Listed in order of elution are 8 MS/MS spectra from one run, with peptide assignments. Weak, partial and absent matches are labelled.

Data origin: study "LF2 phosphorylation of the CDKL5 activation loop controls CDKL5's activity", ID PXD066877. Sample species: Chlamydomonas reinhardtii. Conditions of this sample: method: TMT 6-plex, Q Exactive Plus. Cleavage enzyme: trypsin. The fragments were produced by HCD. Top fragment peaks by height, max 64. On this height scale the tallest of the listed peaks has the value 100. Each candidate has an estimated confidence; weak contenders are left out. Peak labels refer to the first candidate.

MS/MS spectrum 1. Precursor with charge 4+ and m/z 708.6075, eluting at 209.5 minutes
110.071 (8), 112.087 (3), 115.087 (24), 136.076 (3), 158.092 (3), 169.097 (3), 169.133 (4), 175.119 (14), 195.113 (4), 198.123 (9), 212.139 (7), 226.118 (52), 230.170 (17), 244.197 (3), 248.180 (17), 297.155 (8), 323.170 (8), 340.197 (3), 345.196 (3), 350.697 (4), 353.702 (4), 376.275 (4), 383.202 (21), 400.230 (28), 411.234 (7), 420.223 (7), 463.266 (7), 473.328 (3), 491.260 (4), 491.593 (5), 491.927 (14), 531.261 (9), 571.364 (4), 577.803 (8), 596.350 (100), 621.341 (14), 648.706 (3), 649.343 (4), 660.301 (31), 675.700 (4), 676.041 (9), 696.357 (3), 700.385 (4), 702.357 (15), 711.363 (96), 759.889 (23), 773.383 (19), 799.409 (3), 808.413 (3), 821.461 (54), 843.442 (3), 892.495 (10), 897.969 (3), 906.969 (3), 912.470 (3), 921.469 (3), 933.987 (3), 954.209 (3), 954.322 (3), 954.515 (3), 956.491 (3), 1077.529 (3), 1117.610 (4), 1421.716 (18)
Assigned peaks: 175.119 [y1], 400.230 [y3], 596.350 [y5], 821.461 [y7], 411.234 [y7 2+], 892.495 [y8], 1117.610 [y10], 345.196 [b1], 531.261 [b3], 660.301 [b4], 773.383 [b5], 577.803 [b8 2+], 158.092 [y1-NH3], 383.202 [y3-NH3], 1421.716 [b11-H3PO4], 711.363 [b11-H3PO4 2+], 759.889 [b12-H3PO4 2+], 808.413 [b13-H3PO4 2+], 956.491 [b16-H3PO4 2+], 169.097 [internal AP], 195.113 [internal PP], 198.123 [internal PQ-CO], 226.118 [internal PQ], 297.155 [internal PQA], 323.170 [internal PPQ], 420.223 [internal PPPQ], 491.260 [internal PPPQA], 112.087 [R-NH3 immonium], 230.170 [intact tag]
Peptide call: (+229.16)-DGEELPQRPST(+79.97)PPPQAPQPVPQR via the M+1 peak, probability 75% or (+229.16)-DGEELPQRPS(+79.97)TPPPQAPQPVPQR via the M+1 peak, probability 25%

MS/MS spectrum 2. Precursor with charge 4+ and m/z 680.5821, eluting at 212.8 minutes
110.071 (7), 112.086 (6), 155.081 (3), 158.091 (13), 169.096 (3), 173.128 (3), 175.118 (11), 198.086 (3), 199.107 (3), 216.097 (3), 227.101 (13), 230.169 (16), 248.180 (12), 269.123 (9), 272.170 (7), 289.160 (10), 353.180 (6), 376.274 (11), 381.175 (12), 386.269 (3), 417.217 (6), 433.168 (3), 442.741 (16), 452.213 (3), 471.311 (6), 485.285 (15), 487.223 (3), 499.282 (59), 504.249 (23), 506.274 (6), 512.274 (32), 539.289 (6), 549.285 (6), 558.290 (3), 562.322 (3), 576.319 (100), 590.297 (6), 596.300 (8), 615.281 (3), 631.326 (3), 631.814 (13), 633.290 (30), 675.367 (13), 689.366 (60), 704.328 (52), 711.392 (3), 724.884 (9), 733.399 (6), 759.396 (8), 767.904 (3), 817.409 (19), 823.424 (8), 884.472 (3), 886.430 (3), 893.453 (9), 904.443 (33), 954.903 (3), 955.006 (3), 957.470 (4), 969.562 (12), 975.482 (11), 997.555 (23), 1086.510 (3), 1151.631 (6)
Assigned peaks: 175.118 [y1], 289.160 [y3], 417.217 [y4], 504.249 [y5], 633.290 [y6], 704.328 [y7], 817.409 [y8], 904.443 [y9], 975.482 [y10], 386.269 [b1], 884.472 [b6], 442.741 [b6 2+], 997.555 [b7], 499.282 [b7 2+], 1151.631 [b9], 576.319 [b9 2+], 689.366 [b11 2+], 724.884 [b12 2+], 158.091 [y1-NH3], 487.223 [y5-NH3], 615.281 [y6-H2O], 886.430 [y9-H2O], 957.470 [y10-H2O], 1086.510 [y11-NH3], 539.289 [b8-NH3 2+], 759.396 [b13-H3PO4 2+], 823.424 [b14-H3PO4 2+], 969.562 [a7], 155.081 [internal PG], 198.086 [internal SQ-H2O], 199.107 [internal PE-CO], 216.097 [internal SQ], 227.101 [internal PE], 381.175 [internal PGPE], 452.213 [internal PGPEA], 112.086 [R-NH3 immonium], 230.169 [intact tag]
Peptide call: (+229.16)-RPSQEGLPGPEAS(+79.97)QASLAESQGGR via the M+1 peak, probability 99%
Formula: C106[13C]4H182N34[15N]O43P
Order not fixed by the main ion series: P2-G6, P8-G9, P10-E11, S13-Q14

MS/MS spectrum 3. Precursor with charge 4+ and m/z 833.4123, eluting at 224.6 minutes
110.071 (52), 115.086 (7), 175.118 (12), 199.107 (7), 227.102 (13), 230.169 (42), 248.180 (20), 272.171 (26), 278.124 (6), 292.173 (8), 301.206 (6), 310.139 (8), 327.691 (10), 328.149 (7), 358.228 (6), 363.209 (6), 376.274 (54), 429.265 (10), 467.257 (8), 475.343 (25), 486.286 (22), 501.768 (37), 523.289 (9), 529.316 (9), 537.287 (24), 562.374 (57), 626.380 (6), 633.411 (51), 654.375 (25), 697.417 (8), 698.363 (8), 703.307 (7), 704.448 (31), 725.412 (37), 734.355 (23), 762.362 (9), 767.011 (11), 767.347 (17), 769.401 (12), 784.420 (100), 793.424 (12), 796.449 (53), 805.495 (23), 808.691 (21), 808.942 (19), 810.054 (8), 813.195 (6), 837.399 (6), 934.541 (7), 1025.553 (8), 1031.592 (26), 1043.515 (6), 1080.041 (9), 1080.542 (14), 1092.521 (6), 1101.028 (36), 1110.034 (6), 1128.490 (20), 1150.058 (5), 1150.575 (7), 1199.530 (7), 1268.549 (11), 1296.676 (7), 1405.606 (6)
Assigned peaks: 376.274 [y1], 475.343 [y2], 562.374 [y3], 633.411 [y4], 704.448 [y5], 805.495 [y6], 934.541 [y7], 1031.592 [y8], 1080.041 [y18 2+], 301.206 [b1], 358.228 [b2], 429.265 [b3], 486.286 [b4], 654.375 [b6], 725.412 [b7], 796.449 [b8], 467.257 [b9 2+], 767.011 [b21 3+], 501.768 [b10-H3PO4 2+], 537.287 [b11-H3PO4 2+], 1043.515 [b20-H3PO4 2+], 1101.028 [b21-H3PO4 2+], 626.380 [a6], 697.417 [a7], 199.107 [internal PE-CO], 227.102 [internal PE], 310.139 [internal PET-H2O], 328.149 [internal PET], 110.071 [H immonium], 230.169 [intact tag], 767.347 [b21 3+ isotope], 1080.542 [y18 2+ isotope]
Peptide call: (+229.16)-AGAGPAAAHS(+79.97)APGERPAFEEDPETAASVK(+229.16) via the M+1 peak, probability 99%
Formula: C135[13C]8H224N37[15N]2O50P
Order not fixed by the main ion series: P5-A6, S10-A11, P12-D21

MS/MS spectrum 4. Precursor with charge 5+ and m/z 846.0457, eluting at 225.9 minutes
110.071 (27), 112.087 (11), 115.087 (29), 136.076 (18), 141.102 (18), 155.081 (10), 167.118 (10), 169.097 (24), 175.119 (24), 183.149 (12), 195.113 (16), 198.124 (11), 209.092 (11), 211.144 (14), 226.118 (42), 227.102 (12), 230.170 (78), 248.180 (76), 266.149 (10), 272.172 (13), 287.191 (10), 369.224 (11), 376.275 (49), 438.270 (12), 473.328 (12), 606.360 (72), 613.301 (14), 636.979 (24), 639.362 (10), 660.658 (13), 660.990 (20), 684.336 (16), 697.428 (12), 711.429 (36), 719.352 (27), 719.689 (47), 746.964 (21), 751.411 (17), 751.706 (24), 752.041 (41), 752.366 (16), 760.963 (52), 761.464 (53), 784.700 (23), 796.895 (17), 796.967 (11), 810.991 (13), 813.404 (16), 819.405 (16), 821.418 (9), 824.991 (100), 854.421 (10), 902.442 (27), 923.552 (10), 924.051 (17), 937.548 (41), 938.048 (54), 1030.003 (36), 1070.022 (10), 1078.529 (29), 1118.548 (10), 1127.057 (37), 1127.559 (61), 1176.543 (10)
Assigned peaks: 175.119 [y1], 272.172 [y2], 369.224 [y3], 751.411 [y7], 819.405 [y15 2+], 287.191 [b1], 639.362 [b5], 606.360 [b9 2+], 711.429 [b11 2+], 760.963 [b12 2+], 824.991 [b13 2+], 937.548 [b15 2+], 902.442 [y17-H3PO4 2+], 1030.003 [y20-H3PO4 2+], 1078.529 [y21-H3PO4 2+], 1127.057 [y22-H3PO4 2+], 266.149 [internal PPA], 438.270 [internal PLVQ], 112.087 [R-NH3 immonium], 230.170 [intact tag], 761.464 [b12 2+ isotope], 938.048 [b15 2+ isotope], 1127.559 [y22-H3PO4 2+ isotope]
Peptide call: (+229.16)-GPPTGAGSK(+229.16)PLVQPQPPPASPS(+79.97)GSELC(+57.02)SPRPPSTPPR via the M+2 peak, probability 60% or (+229.16)-GPPTGAGSK(+229.16)PLVQPQPPPAS(+79.97)PSGSELC(+57.02)SPRPPSTPPR via the M+2 peak, probability 15% or (+229.16)-GPPTGAGSK(+229.16)PLVQPQPPPASPSGSELC(+57.02)S(+79.97)PRPPSTPPR via the M+2 peak, probability 10% or something unlisted, probability 15%

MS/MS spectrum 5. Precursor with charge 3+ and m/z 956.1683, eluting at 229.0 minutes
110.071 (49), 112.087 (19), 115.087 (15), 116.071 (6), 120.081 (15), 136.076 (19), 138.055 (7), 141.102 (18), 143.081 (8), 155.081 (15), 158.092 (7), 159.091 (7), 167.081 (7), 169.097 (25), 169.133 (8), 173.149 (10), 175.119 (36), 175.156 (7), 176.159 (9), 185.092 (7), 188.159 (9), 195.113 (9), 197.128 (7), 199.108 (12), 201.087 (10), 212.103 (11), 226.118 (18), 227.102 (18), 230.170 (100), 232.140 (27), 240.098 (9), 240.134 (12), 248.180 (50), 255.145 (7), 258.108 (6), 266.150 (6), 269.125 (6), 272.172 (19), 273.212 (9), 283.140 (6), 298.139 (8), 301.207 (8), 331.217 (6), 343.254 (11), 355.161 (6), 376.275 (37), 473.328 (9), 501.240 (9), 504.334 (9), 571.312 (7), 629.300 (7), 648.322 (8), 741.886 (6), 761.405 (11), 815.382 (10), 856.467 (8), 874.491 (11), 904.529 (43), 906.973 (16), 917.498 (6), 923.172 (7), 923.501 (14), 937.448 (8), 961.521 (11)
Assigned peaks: 376.275 [y1], 504.334 [y2], 904.529 [y6], 648.322 [b4], 761.405 [b5], 874.491 [b6], 961.521 [b7], 212.103 [internal GPG], 226.118 [internal PGA], 283.140 [internal GPGA], 110.071 [H immonium], 230.170 [intact tag]
Peptide call: (+229.16)-MGETILSHT(+79.97)GPGAQTGIPTTTQK(+229.16) via the M+2 peak, probability 30% or (+229.16)-MGETILSHTGPGAQT(+79.97)GIPTTTQK(+229.16) via the M+2 peak, probability 20% or something unlisted, probability 50%

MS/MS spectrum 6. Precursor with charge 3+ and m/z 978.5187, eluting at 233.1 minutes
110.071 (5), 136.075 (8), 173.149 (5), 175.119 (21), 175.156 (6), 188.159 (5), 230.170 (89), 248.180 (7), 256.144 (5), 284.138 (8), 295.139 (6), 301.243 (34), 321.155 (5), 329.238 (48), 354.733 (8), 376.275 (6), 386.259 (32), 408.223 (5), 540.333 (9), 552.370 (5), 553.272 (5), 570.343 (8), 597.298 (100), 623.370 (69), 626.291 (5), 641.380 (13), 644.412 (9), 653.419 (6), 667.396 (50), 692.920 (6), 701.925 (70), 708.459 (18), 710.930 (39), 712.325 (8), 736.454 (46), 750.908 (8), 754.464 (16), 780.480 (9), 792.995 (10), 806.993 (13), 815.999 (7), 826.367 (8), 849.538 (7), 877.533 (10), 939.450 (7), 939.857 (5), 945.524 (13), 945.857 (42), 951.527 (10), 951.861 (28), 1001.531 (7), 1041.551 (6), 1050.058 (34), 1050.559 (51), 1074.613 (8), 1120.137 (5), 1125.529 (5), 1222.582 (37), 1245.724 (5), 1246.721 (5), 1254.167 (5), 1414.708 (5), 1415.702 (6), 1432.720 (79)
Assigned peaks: 175.119 [y1], 597.298 [y5], 712.325 [y6], 826.367 [y7], 939.450 [y8], 1125.529 [y9], 1222.582 [y10], 1432.720 [y12], 1001.531 [y15 2+], 1050.058 [y16 2+], 329.238 [b1], 386.259 [b2], 540.333 [b4], 750.908 [b10 2+], 321.155 [y2-NH3], 1414.708 [y12-H2O], 1415.702 [y12-NH3], 1041.551 [y16-NH3 2+], 623.370 [b5-H3PO4], 736.454 [b6-H3PO4], 644.412 [b9-H3PO4 2+], 701.925 [b10-H3PO4 2+], 806.993 [b12-H3PO4 2+], 301.243 [a1], 945.524 [precursor-H3PO4 3+], 256.144 [internal PW-CO], 284.138 [internal PW], 552.370 [internal PPK(+229.16)], 570.343 [internal PK(+229.16)D], 626.291 [internal PWLND], 667.396 [internal PPK(+229.16)D], 780.480 [internal PK(+229.16)DPL], 877.533 [internal PPK(+229.16)DPL], 136.075 [Y immonium], 230.170 [intact tag], 945.857 [precursor-H3PO4 3+ isotope], 1050.559 [y16 2+ isotope]
Peptide call: (+229.16)-VGPGT(+79.97)IPPK(+229.16)DPLPWLNDGTTYR via the M+1 peak, probability 99%
Formula: C126[13C]8H209N30[15N]2O39P
Order not fixed by the main ion series: P3-G4, T5-I6, P8-D10, P11-L12, G18-Y21

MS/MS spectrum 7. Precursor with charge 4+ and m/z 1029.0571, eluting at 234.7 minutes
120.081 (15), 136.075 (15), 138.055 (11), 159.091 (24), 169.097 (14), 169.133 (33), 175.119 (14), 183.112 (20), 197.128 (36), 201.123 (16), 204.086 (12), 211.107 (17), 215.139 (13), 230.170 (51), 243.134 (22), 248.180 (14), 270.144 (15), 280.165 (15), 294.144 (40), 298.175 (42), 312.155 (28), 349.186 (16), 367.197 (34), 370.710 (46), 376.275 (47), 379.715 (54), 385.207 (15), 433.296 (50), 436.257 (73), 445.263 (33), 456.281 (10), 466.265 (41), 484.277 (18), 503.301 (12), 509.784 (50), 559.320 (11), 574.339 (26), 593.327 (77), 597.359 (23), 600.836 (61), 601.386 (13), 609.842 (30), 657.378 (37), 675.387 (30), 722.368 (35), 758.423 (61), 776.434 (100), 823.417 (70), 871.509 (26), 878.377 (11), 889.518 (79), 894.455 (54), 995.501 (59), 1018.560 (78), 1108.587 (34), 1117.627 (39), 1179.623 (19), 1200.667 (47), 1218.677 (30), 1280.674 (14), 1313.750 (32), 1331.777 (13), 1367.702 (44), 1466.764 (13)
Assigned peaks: 376.275 [y1], 433.296 [y2], 593.327 [y3], 722.368 [y4], 823.417 [y5], 894.455 [y6], 995.501 [y7], 1108.587 [y8], 1179.623 [y9], 1280.674 [y10], 1367.702 [y11], 1466.764 [y12], 503.301 [b3], 574.339 [b4], 675.387 [b5], 776.434 [b6], 889.518 [b7], 1018.560 [b8], 1117.627 [b9], 1218.677 [b10], 657.378 [b5-H2O], 758.423 [b6-H2O], 871.509 [b7-H2O], 1200.667 [b10-H2O], 1313.750 [b11-H2O], 169.133 [internal PV-CO], 183.112 [internal VT-H2O], 197.128 [internal PV], 201.123 [internal VT], 215.139 [internal TI], 243.134 [internal IE], 280.165 [internal PVT-H2O], 298.175 [internal PVT], 385.207 [internal PVTS], 484.277 [internal PVTSV], 597.359 [internal PVTSVI], 159.091 [W immonium], 230.170 [intact tag]
Peptide call: (+229.16)-ATTATTIEVTLPVTSVIWSTSGGAAVSTALTATEC(+57.02)GK(+229.16) via the M+2 peak, probability 99%
Formula: C173[13C]8H302N42[15N]2O61S
Order not fixed by the main ion series: A1-T3, L11-A25

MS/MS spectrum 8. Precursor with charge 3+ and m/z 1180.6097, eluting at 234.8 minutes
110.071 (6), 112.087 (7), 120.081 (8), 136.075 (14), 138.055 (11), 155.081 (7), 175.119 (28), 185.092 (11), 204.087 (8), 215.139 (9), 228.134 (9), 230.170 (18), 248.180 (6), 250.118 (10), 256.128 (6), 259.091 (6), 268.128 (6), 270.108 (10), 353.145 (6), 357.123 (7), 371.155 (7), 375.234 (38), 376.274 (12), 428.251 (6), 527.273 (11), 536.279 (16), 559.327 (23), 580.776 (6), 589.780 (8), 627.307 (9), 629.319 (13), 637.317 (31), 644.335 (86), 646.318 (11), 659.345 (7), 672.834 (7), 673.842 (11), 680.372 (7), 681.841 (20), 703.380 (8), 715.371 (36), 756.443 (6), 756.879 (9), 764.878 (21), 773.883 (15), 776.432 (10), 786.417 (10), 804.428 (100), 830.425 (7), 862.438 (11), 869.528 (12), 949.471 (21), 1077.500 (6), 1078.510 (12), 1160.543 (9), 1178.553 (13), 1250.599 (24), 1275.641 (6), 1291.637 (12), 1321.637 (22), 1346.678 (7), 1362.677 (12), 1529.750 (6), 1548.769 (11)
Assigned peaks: 175.119 [y1], 680.372 [y6], 756.443 [b5], 869.528 [b6], 1529.750 [b12], 112.087 [R-NH3 immonium], 136.075 [Y immonium], 230.170 [intact tag]
Peptide call: (+229.16)-QVLGEISADEEEYLIALASEQVQDGTAYIR, probability 60% or (+229.16)-GGGGGGGGSGGGRGAGTAAAVVPELQYQVQPRSQLR via the M+1 peak, probability 15% or something unlisted, probability 25%